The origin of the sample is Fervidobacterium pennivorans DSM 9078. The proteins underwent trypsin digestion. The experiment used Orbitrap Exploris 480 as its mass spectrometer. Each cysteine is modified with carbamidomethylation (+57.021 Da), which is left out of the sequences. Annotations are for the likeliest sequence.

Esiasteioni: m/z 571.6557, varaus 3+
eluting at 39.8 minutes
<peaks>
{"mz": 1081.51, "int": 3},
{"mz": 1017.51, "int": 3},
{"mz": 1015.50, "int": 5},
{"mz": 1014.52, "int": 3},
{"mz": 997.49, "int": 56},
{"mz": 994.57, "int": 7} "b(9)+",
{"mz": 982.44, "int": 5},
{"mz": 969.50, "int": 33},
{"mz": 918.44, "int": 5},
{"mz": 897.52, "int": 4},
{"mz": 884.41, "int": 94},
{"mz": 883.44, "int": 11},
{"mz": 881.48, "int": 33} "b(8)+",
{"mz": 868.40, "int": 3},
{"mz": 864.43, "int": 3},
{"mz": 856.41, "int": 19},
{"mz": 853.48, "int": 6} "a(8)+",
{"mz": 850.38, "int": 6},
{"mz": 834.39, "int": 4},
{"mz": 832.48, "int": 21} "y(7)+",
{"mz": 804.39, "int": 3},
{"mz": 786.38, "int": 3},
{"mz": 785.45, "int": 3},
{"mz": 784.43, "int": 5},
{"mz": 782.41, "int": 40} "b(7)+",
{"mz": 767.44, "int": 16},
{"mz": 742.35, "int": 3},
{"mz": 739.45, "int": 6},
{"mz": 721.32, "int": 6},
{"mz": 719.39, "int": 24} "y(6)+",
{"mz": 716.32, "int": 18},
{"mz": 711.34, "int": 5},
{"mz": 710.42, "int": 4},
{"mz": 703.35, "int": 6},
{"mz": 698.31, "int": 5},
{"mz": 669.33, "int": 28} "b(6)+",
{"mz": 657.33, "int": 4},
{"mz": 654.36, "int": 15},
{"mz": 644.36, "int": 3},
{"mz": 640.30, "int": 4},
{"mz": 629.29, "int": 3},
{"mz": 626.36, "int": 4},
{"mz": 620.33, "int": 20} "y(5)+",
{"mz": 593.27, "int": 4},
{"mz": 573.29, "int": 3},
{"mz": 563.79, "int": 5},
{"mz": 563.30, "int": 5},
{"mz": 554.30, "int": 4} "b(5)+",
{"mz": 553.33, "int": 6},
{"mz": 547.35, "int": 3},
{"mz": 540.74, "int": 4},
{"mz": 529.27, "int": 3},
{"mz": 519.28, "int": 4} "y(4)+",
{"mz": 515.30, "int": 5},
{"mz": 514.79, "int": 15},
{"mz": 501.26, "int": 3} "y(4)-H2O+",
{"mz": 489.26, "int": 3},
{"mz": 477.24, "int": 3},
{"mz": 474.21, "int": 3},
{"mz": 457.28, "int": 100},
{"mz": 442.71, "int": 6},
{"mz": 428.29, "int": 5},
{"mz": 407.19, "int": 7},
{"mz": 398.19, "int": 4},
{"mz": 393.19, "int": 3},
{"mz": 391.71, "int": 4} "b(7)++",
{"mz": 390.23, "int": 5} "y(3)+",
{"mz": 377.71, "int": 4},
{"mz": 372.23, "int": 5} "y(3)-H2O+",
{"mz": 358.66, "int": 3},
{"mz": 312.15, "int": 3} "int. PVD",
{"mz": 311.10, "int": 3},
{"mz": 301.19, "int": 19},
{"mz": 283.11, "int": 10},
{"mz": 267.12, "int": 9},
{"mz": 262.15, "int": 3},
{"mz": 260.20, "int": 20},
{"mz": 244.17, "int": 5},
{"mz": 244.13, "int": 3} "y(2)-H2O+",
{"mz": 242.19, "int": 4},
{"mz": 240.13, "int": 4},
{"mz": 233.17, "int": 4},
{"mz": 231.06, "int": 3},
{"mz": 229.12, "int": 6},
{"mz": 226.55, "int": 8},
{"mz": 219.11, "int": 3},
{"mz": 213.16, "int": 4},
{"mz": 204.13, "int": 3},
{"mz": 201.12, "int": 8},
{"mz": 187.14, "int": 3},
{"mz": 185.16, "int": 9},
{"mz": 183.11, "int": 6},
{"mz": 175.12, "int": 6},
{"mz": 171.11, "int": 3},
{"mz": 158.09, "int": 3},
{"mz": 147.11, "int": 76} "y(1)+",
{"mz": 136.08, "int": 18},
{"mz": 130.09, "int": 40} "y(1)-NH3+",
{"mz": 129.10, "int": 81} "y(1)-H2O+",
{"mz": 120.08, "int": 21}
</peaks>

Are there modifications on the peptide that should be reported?
No, there is none to report.

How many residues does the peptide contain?
It has 15 residues.

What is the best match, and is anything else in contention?
NSRPVDLVIVTEKDK
Reliability: 99%

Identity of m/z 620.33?
For m/z 620.33, the assignment is y(5)+: the last 5 residues (TEKDK), charge 1+.

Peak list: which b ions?
b5, b6, b7, b8 and b9.

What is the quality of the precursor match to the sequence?
Theoretical m/z = 571.6562, thus error = -0.9 ppm.